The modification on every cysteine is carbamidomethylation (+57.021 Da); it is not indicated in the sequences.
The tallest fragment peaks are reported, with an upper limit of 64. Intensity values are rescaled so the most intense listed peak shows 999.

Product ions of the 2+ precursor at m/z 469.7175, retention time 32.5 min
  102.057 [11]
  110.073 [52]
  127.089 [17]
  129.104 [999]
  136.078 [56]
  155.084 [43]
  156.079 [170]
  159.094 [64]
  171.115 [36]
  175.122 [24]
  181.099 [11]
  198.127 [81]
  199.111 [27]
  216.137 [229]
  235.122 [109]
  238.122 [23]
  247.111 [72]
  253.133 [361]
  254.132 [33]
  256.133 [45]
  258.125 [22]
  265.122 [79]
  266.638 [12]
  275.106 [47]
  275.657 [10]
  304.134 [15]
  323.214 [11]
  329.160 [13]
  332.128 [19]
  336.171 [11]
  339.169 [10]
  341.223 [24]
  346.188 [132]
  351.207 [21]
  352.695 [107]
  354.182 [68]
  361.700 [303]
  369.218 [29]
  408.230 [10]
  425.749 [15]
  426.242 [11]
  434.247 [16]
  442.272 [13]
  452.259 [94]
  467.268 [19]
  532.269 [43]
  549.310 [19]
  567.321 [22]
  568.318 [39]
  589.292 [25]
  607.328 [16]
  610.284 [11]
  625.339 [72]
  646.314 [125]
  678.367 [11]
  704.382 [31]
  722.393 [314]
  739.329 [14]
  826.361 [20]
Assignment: EYGGWGNR
ID confidence: 99%
Alternatives: none found
Elemental formula: C41H55N13O13
Calculated mass: 937.4042 Da
Bonds covered: 5 of 7
Precursor neutral mass: 937.420 Da
Order not shown by the fragments: E1-Y2, G6-N7
Peaks accounted for: 102.057: a_1, 136.078: immonium Y, 159.094: immonium W, 175.122: y_1, 258.125: y_4-17^2, 265.122: a_2, 266.638: y_4^2, 275.106: b_2-18, 329.160: y_3-17, 332.128: b_3-18, 346.188: y_3, 532.269: y_4, 589.292: y_5, 646.314: y_6

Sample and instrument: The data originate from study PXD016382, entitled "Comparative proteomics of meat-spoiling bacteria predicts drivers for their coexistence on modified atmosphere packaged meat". The sample: material: bacterial cells; medium: meat simulation medium; time: exponential growth phase. Proteins were proteolysed with trypsin. Tandem mass spectra were obtained on Q Exactive HF-X by means of HCD fragmentation.